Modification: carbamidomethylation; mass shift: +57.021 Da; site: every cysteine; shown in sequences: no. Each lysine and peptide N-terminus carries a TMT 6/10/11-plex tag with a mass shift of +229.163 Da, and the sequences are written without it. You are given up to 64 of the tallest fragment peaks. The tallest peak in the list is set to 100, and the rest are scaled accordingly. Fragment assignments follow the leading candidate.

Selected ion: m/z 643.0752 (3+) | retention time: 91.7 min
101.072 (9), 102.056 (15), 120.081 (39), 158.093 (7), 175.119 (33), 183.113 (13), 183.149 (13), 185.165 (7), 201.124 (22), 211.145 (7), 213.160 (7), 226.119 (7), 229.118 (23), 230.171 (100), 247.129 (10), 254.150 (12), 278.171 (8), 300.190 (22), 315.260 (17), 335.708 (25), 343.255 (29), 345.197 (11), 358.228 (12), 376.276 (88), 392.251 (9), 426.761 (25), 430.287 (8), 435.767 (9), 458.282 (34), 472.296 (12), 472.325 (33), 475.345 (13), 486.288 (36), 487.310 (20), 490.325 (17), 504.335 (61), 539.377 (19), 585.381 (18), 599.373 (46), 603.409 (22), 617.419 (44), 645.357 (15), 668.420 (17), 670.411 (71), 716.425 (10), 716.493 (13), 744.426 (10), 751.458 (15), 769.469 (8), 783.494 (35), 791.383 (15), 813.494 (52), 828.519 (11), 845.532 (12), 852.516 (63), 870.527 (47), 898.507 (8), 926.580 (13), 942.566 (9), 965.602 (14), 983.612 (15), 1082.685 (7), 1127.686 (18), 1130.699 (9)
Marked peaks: y1 = 376.276; y2 = 504.335; y3 = 617.419; y4 = 716.493; y5 = 845.532; b1 = 358.228; b2 = 486.288; b3 = 599.373; b4 = 670.411; b5 = 783.494; b6 = 870.527; b7 = 983.612; b8 = 1082.685; y2-NH3 = 487.310; y8-NH3 = 1127.686; b6-H2O = 852.516; b7-H2O = 965.602; int(LS-H2O) = 183.113; int(LV-CO) = 185.165; int(LS) = 201.124; int(LV) = 213.160; int(VE) = 229.118; int(SLV) = 300.190; imm(Q) = 101.072; imm(E) = 102.056; intact tag = 230.171
Matches: {"QQLALSLVEVLQK": "very strong, 99%"}
PTMs: only the fixed ones | Chemical formula: C82[13C]8H157N19[15N]2O24 | Backbone bonds with an ion: 12 of 12 | Protein match: Focadhesin (Focad, A2AKG8) | Location: 378-390 | Species: Mus musculus

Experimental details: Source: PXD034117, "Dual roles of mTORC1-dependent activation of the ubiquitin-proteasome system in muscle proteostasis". Origin (species): Mus musculus. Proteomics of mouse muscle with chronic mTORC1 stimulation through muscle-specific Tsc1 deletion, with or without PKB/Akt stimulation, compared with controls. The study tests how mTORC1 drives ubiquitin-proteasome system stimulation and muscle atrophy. Proteolysis: trypsin. Instrument of acquisition: Q Exactive HF.